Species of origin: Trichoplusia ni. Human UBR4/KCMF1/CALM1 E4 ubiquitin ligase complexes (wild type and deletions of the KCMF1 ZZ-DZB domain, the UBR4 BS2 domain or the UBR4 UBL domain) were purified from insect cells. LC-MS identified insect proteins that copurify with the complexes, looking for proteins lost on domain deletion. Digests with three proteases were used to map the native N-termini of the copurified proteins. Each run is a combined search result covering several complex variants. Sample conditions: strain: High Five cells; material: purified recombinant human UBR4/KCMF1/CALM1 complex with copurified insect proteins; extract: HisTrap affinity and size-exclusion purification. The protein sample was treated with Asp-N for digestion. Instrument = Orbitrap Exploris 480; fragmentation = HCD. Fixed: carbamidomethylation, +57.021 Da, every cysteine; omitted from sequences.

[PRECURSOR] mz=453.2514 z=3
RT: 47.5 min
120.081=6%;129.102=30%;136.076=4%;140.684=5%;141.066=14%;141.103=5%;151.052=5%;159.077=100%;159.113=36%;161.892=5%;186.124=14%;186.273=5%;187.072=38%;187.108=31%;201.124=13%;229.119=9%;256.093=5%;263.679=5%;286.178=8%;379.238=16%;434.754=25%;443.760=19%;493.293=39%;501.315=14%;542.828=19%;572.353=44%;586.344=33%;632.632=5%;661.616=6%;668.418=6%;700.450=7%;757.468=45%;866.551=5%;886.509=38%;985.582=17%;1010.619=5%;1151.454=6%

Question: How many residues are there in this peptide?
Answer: Its length is 14 residues.

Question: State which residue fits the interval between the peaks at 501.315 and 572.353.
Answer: The distance between the peaks is 71.038, which fits the residue mass of alanine (A), 71.037.

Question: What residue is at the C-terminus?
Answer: Alanine, written A.

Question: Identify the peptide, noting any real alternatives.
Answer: DASVVEGKAARIAA - 99%

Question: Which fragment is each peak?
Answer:
159.08 a2
159.11 int SV-CO
186.12 int GK
187.07 b2
187.11 int SV
201.12 int VE-CO
229.12 int VE
256.09 b3-H2O
286.18 int SVV
379.24 y8²⁺
434.75 y9-H2O²⁺
443.76 y9²⁺
493.29 y10²⁺
501.32 y5
542.83 y11²⁺
572.35 y6
586.34 y12²⁺
700.45 y7
757.47 y8
886.51 y9
985.58 y10

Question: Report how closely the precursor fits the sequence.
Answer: Using the theoretical m/z of 453.2527, one obtains an error of -2.8 ppm.

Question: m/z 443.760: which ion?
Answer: You are looking at y9²⁺ at m/z 443.760, which corresponds to the last 9 residues (EGKAARIAA), charge 2+.

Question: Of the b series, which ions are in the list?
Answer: b2.